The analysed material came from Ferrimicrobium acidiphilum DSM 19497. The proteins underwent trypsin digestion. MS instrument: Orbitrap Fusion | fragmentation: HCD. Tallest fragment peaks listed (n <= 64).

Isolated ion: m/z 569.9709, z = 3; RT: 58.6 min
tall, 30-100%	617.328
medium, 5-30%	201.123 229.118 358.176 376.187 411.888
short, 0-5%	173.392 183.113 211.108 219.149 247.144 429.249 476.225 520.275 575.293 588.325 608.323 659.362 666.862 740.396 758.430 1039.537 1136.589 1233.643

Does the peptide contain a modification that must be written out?
None to report.

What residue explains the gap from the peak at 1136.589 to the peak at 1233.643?
Observed 97.054, residue mass 97.053, matched to proline (P).

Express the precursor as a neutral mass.
Multiplying (m/z − 1.00728) by 3 gives a neutral mass of 1706.891 Da.

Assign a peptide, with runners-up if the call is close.
  EVFVPPSGHVAGVWAR (confidence 99%)

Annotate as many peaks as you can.
617.328 is y12(2+) | 201.123 is a2 | 376.187 is b3 | 358.176 is b3-18 | 229.118 is b2 | 1136.589 is y11 | 659.362 is y6 | 666.862 is y13(2+) | 219.149 is int(VF-28) | 758.430 is y7 | 1233.643 is y12 | 588.325 is y5 | 1039.537 is y10 | 740.396 is y14(2+) | 608.323 is y12-18(2+) | 211.108 is b2-18 | 247.144 is int(VF) | 476.225 is int(PPSGH) | 520.275 is y10(2+) | 575.293 is int(PPSGHV)